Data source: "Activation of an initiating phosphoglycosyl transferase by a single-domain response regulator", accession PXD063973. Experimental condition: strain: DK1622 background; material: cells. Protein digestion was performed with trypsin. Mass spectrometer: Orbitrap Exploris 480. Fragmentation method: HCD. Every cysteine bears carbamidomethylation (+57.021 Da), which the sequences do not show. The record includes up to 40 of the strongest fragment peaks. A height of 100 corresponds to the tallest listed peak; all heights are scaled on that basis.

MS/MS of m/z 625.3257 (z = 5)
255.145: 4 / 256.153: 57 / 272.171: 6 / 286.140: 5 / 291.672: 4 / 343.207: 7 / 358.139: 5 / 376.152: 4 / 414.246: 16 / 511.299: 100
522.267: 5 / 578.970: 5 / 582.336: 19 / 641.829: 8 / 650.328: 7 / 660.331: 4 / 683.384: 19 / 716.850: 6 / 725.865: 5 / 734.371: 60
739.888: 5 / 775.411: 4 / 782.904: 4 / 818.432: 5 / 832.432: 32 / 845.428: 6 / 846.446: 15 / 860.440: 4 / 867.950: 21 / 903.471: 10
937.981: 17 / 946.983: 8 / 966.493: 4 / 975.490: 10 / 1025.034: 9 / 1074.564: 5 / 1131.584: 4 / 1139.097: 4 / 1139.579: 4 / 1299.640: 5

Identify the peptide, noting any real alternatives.
GQGPETTIVHHAAPAPVAASVGVEYTAPAAPR
Probability correct: 99%

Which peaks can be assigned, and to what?
272.171 [y2]; 343.207 [y3]; 414.246 [y4]; 511.299 [y5]; 256.153 [y5++]; 582.336 [y6]; 291.672 [y6++]; 683.384 [y7]; 846.446 [y8]; 975.490 [y9]; 1074.564 [y10]; 1131.584 [y11]; 1299.640 [b13]; 650.328 [b13++]; 734.371 [b15++]; 782.904 [b16++]; 522.267 [b16+++]; 832.432 [b17++]; 867.950 [b18++]; 578.970 [b18+++]; 903.471 [b19++]; 946.983 [b20++]; 1025.034 [b22++]; 255.145 [y2-NH3]; 725.865 [b15-NH3++]; 937.981 [b20-H2O++]; 286.140 [int. GVE]